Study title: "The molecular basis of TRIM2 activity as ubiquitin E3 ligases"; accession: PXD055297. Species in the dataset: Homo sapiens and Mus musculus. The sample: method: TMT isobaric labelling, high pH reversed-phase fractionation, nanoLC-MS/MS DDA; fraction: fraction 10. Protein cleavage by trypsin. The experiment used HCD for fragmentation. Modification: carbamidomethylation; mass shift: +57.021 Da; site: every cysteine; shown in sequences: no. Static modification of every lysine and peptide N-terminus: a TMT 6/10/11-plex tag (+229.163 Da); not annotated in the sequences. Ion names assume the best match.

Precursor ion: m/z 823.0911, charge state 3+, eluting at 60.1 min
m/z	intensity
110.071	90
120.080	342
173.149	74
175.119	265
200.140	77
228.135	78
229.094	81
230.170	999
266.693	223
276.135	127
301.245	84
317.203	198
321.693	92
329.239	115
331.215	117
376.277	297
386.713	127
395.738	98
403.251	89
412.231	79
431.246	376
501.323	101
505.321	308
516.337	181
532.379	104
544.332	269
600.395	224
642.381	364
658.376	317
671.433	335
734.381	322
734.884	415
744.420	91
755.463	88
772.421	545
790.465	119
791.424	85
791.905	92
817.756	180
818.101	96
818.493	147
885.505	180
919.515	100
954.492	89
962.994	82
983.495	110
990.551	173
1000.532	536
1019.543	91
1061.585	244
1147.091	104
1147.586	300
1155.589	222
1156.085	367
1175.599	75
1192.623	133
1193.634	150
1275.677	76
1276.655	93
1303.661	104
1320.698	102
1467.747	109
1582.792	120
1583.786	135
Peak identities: [(175.119, "y1+"), (532.379, "y2+"), (266.693, "y2++"), (331.215, "y3++"), (790.465, "y4+"), (395.738, "y4++"), (919.515, "y5+"), (990.551, "y6+"), (1061.585, "y7+"), (1192.623, "y8+"), (1320.698, "y9+"), (1467.747, "y10+"), (734.381, "y10++"), (1582.792, "y11+"), (791.905, "y11++"), (317.203, "b1+"), (431.246, "b2+"), (544.332, "b3+"), (658.376, "b4+"), (772.421, "b5+"), (885.505, "b6+"), (1000.532, "b7+"), (1147.586, "b8+"), (1275.677, "b9+"), (1147.091, "b16++"), (1175.599, "y8-NH3+"), (1303.661, "y9-NH3+"), (983.495, "b7-NH3+"), (403.251, "a2+"), (516.337, "a3+"), (744.420, "a5+"), (200.140, "NL-CO internal"), (228.135, "NL internal"), (229.094, "NN internal"), (276.135, "FQ internal"), (120.080, "imm(F)"), (230.170, "whole tag"), (734.884, "y10++ isotope"), (1193.634, "y8+ isotope"), (1583.786, "y11+ isotope")]
Proposed sequence: SNLNNIDFQMAAEEEKR
ID confidence: very strong
Chemical formula: C99[13C]8H173N27[15N]2O35S
Monoisotopic mass: 2466.2579 Da
Cleavages seen: 16 of 16
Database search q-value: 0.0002
Species: Mus musculus